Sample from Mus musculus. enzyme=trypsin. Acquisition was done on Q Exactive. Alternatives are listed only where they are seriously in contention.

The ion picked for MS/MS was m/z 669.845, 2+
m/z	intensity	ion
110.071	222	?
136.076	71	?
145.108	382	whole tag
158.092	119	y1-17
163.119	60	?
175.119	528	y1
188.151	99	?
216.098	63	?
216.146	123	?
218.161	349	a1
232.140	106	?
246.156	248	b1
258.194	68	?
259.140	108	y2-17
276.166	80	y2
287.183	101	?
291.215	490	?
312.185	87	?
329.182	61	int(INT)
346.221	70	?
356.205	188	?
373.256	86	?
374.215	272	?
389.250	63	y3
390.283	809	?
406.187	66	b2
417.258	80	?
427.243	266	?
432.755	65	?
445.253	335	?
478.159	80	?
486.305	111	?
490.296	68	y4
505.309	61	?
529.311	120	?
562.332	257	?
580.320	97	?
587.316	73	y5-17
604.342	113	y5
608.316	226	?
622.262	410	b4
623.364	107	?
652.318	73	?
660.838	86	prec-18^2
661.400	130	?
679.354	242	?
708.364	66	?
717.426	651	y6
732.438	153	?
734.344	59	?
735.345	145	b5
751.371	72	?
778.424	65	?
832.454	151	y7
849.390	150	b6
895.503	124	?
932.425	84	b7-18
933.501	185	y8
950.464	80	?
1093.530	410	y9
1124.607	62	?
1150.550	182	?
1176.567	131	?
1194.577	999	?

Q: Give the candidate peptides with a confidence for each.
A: (itraq4)-TC(cam)TDINTLTR (0.99)

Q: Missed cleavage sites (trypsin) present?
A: Zero.